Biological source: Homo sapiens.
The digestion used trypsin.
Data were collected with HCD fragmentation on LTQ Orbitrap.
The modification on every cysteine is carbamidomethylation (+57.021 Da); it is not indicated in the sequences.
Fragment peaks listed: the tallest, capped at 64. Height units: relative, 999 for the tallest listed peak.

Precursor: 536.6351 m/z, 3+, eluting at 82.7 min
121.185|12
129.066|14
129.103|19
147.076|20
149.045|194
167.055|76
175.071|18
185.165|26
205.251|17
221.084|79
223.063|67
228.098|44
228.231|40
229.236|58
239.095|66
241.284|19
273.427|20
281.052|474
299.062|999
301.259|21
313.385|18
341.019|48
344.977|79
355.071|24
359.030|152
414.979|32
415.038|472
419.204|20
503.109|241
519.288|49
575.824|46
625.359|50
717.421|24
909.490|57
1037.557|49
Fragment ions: y7 (909.49) | y8 +Q (1037.56) | y8(2+) (519.29) | y9(2+) +I (575.82) | y10(2+) +V (625.36) | y12(2+) +AL (717.42) | b2 +SS (175.07) | y1-H2O (129.10) | b3-H2O (228.10) | a2 (147.08)
First choice: SSALVIQSYIRGWK
P(correct): 0.90
Other possibilities: none found
Monoisotopic mass: 1606.8831 Da
Matched intensity: 10%
Bond coverage: 5 of 13
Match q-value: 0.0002
From protein: Unconventional myosin-Ib (MYO1B, O43795)
Residues: 752-765
Taxon: Homo sapiens
Observed mass: 1606.883 Da